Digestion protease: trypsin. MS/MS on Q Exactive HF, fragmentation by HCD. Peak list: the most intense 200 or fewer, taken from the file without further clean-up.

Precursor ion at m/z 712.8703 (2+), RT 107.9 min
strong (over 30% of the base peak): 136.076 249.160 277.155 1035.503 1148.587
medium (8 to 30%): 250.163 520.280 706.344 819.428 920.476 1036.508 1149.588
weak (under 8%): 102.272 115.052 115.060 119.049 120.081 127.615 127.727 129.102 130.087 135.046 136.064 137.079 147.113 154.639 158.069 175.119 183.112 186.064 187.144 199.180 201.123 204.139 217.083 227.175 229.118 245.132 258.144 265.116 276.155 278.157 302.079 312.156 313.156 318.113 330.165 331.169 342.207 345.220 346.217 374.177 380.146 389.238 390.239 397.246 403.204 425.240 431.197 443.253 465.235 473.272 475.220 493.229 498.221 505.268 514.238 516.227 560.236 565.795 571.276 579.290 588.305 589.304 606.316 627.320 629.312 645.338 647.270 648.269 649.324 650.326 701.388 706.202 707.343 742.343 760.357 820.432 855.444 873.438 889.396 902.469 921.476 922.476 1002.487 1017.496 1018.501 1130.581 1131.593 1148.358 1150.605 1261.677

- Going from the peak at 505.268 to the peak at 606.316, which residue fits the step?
  A residue mass of 101.048, that of threonine (T), matches the observed gap of 101.048.

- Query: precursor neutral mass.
  1423.726 Da, i.e. (m/z − 1.00728) × 2.

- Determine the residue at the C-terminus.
  Residue: lysine (K).

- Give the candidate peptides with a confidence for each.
  YIIDTIGEMLEK 0.99

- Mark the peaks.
  y1+ = 147.113, y2+ = 276.155, y3+ = 389.238, y4+ = 520.280, y5+ = 649.324, y6+ = 706.344, y7+ = 819.428, y8+ = 920.476, y9+ = 1035.503, y10+ = 1148.587, y11+ = 1261.677, b2+ = 277.155, b4+ = 505.268, b5+ = 606.316, y1-H2O+ = 129.102, y1-NH3+ = 130.087, y2-H2O+ = 258.144, y8-H2O+ = 902.469, y9-H2O+ = 1017.496, y10-H2O+ = 1130.581, y10-H2O++ = 565.795, b5-H2O+ = 588.305, b6-H2O+ = 701.388, a2+ = 249.160, int(II-CO) = 199.180, int(ID-CO) = 201.123, int(DT) = 217.083, int(II) = 227.175, int(ID) = 229.118, int(ML) = 245.132, int(IDT-H2O) = 312.156, int(GEM) = 318.113, int(IDT) = 330.165, int(EML) = 374.177, int(IGEM) = 431.197, int(IIDT) = 443.253, imm Y = 136.076, imm Y iso1 = 137.079, a2+ iso1 = 250.163, b2+ iso1 = 278.157, int(IDT-H2O) iso1 = 313.156, int(IDT) iso1 = 331.169, b5-H2O+ iso1 = 589.304, y5+ iso1 = 650.326, y6+ iso1 = 707.343, y7+ iso1 = 820.432, y8+ iso1 = 921.476, y8+ iso2 = 922.476, y9-H2O+ iso1 = 1018.501, y9+ iso1 = 1036.508, y10-H2O+ iso1 = 1131.593, y10+ iso1 = 1149.588